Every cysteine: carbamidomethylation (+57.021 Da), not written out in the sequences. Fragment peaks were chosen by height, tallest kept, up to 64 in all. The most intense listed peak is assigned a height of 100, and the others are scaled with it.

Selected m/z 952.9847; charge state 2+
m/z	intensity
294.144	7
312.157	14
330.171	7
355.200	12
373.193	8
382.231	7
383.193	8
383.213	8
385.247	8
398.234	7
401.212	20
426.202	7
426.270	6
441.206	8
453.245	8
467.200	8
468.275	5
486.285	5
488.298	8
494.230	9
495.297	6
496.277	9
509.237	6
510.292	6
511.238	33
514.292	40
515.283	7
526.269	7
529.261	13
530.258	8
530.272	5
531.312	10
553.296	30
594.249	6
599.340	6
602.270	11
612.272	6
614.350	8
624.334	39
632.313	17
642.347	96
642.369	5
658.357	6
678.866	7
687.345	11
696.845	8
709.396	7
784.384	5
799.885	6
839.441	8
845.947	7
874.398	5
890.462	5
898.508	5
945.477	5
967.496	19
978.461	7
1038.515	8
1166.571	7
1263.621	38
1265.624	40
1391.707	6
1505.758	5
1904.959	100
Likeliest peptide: ESLALQPQAEEGVTYAAK (highly likely, 90%)
PTMs: none; Chemical formula: C83H133N21O30; Theoretical neutral mass: 1903.9527 Da; Precursor mass error: +1.1 ppm; Matched intensity: 58%; Cleavages seen: 7 of 17; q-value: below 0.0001; Protein: Methionyl-tRNA formyltransferase (fmt, Q576T0); Protein's organism: Brucella abortus; Observed mass: 1903.955 Da
Labelled peaks:
294.144	7	?
312.157	14	b3-H2O
330.171	7	b3
355.200	12	?
373.193	8	?
382.231	7	?
383.193	8	b4-H2O
383.213	8	?
385.247	8	SLAL internal
398.234	7	?
401.212	20	?
426.202	7	PQAE internal
426.270	6	LALQ internal
441.206	8	?
453.245	8	?
467.200	8	?
468.275	5	?
486.285	5	?
488.298	8	?
494.230	9	?
495.297	6	?
496.277	9	b5-H2O
509.237	6	?
510.292	6	?
511.238	33	y10-NH3^2
514.292	40	b5
515.283	7	?
526.269	7	?
529.261	13	?
530.258	8	?
530.272	5	?
531.312	10	?
553.296	30	y5
594.249	6	?
599.340	6	?
602.270	11	?
612.272	6	?
614.350	8	a6
624.334	39	b6-H2O
632.313	17	y12^2
642.347	96	b6
642.369	5	?
658.357	6	?
678.866	7	?
687.345	11	y13-H2O^2
696.845	8	?
709.396	7	y7
784.384	5	?
799.885	6	?
839.441	8	?
845.947	7	?
874.398	5	?
890.462	5	?
898.508	5	?
945.477	5	?
967.496	19	?
978.461	7	?
1038.515	8	y10
1166.571	7	y11
1263.621	38	y12
1265.624	40	?
1391.707	6	y13
1505.758	5	?
1904.959	100	p

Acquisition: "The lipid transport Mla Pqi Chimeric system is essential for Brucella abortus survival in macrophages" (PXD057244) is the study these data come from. The sample under study is from Brucella abortus. Sample conditions: material: cell lysate; extract: Strep-tag affinity pull-down of MpcA (MagStrep XT beads). For digestion, trypsin was used. Spectra from timsTOF Pro.